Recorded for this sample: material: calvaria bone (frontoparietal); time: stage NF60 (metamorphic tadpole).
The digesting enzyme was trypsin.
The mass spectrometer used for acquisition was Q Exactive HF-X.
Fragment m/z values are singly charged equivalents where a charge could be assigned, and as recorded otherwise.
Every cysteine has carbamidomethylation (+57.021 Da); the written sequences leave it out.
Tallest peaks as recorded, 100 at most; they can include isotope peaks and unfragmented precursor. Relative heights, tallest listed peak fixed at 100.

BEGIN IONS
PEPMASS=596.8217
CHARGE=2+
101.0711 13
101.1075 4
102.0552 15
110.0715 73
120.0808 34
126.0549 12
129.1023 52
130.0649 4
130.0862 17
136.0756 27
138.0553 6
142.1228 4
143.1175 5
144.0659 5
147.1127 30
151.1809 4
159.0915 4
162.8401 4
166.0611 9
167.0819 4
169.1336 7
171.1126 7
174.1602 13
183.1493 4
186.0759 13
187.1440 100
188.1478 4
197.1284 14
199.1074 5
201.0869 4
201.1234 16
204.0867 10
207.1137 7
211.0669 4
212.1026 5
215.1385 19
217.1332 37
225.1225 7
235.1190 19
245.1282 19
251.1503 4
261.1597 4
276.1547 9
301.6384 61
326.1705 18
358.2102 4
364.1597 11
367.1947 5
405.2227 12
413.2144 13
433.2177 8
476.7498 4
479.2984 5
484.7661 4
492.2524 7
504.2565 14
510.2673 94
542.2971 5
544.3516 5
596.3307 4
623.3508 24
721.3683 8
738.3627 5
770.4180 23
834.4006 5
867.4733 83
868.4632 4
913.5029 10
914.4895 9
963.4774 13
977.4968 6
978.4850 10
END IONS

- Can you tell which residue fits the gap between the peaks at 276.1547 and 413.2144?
  A residue mass of 137.0589, that of histidine (H), matches the observed gap of 137.0597.

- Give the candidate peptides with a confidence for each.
  [Gln->pyro-Glu]-QITPFLPHEK
Probability correct: 99%

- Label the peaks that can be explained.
  101.0711: immonium Q, 101.1075: immonium K, 102.0552: immonium E, 110.0715: immonium H, 120.0808: immonium F, 129.1023: y1-H2O, 130.0862: y1-NH3, 147.1127: y1, 171.1126: int TP-CO, 187.1440: int IT-CO, 188.1478: int IT-CO M+1, 197.1284: a2, 199.1074: int TP, 207.1137: b2-H2O, 215.1385: int IT, 217.1332: int PF-CO, 225.1225: b2, 235.1190: int PH, 245.1282: int PF, 261.1597: int FL, 276.1547: y2, 326.1705: b3, 358.2102: int PFL, 364.1597: int PHE, 413.2144: y3, 484.7661: y8²⁺, 492.2524: y4-H2O, 510.2673: y4, 623.3508: y5, 721.3683: int PFLPHE, 770.4180: y6, 867.4733: y7

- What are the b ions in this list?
  b2 and b3.